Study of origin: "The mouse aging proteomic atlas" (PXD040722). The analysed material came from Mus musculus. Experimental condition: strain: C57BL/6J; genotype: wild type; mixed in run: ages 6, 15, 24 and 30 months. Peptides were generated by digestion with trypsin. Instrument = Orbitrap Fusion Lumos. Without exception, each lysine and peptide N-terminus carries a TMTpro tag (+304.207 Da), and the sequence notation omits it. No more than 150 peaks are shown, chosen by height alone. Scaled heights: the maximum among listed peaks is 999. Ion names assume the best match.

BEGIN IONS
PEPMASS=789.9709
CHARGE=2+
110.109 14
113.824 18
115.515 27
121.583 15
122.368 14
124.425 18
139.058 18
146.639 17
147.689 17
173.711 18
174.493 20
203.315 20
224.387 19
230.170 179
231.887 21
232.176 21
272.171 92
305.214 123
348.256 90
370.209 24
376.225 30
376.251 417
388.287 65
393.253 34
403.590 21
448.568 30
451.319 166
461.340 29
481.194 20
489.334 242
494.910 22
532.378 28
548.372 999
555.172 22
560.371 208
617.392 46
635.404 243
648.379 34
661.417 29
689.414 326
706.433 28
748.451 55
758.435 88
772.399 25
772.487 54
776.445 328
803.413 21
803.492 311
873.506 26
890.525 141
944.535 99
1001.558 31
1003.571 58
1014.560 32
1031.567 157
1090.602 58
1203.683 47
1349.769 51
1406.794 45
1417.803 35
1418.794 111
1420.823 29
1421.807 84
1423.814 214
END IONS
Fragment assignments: 451.319 is y1 +K | 548.372 is y2 +P | 635.404 is y3 +S | 803.492 is y5 +PA | 890.525 is y6 +S | 1090.602 is y8 +AE | 1203.683 is y9 +L | 376.251 is b1 +A | 489.334 is b2 +L | 560.371 is b3 +A | 689.414 is b4 +E | 776.445 is b5 +S | 873.506 is b6 +P | 944.535 is b7 +A | 1031.567 is b8 +S | 617.392 is y3-18 | 1001.558 is y7-18 | 758.435 is b5-18 | 348.256 is a1 | 461.340 is a2 | 532.378 is a3 | 661.417 is a4 | 748.451 is a5 | 1003.571 is a8 | 305.214 is intact tag
Leading candidate: ALAESPASPK (99%)
PTMs: only the fixed ones; Molecular formula: C58[13C]14H121N13[15N]4O21; Monoisotopic mass: 1577.9274 Da; Error: -0.1 ppm; Share of listed intensity explained: 73%; Protein match: Nascent polypeptide-associated complex subunit alpha, muscle-specific form (Naca, P70670); Position in protein: 1278-1287; Precursor neutral mass: 1577.927 Da; Peptide ends: one end was not made by the enzyme